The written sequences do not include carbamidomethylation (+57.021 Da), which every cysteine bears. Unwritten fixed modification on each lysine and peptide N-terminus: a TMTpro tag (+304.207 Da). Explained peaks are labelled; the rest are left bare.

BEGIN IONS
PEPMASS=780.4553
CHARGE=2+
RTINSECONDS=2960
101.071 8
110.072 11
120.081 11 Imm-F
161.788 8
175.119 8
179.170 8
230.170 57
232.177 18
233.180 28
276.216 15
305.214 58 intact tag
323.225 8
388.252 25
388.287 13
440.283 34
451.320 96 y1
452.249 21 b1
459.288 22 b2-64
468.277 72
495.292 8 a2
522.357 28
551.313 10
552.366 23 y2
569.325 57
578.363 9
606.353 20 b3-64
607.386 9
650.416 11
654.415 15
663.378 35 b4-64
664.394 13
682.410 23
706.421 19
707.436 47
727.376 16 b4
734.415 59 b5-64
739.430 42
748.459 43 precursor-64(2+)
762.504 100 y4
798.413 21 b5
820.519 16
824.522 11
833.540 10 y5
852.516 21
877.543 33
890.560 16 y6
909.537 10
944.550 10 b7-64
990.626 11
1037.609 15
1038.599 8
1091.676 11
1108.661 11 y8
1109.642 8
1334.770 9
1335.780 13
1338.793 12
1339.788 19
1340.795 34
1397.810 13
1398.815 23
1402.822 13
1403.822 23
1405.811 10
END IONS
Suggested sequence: M(ox)AFGAPLTK
Reliability: 99%
Could also be: none found
Modified residues: oxidation on M1 | Chemical formula: C59[13C]14H120N12[15N]4O18S | Calculated mass: 1558.9038 Da | Explained intensity: 39% | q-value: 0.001 | From protein: Short-chain specific acyl-CoA dehydrogenase, mitochondrial (ACADS, P16219) | Residues: 298-306 | Taxon: Homo sapiens | Residues the ladder does not order: A2-F3, P6-L7

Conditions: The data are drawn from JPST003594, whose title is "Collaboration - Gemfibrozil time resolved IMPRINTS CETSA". The sample analysed here came from Homo sapiens. Sample details: strain: PC3; fraction: 17. Proteolysis was carried out with trypsin. Fragmentation by HCD; spectra measured on Q Exactive.